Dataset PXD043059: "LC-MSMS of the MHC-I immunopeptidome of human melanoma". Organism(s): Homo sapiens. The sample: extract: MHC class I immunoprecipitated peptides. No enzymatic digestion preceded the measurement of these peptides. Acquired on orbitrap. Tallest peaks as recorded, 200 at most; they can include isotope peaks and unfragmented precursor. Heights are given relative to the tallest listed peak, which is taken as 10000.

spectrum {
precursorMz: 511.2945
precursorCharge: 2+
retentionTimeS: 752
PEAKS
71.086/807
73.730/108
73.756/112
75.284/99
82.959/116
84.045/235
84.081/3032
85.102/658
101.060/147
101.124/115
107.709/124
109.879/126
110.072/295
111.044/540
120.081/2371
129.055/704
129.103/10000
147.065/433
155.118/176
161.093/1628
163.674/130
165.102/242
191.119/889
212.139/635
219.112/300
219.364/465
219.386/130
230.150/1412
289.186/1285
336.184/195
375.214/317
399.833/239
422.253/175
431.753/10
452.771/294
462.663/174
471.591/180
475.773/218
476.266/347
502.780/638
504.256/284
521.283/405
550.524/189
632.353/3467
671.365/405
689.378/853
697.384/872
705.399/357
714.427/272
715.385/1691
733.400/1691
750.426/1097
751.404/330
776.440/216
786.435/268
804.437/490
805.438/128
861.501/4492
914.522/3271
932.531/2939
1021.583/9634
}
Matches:
1. FAREKTKAA: 99%
Formula: C45H76N14O13
Calculated monoisotopic mass: 1020.5716 Da
Mass error: +2.8 ppm
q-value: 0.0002
From protein: Max dimerization protein 4 (MXD4, Q14582)
Residues: 37-45
Protein's organism: Homo sapiens
Order not fixed by the main ion series: F1-A2
Annotated peaks:
161.093: y2
289.186: y3
219.112: b2
375.214: b3
504.256: b4
632.353: b5
733.400: b6
861.501: b7
932.531: b8
715.385: b6-H2O
914.522: b8-H2O
191.119: a2
502.780: precursor-NH3++
1021.583: precursor
212.139: internal-KT-H2O
230.150: internal-KT
84.045: Imm-E-H2O
84.081: Imm-K-NH3
120.081: Imm-F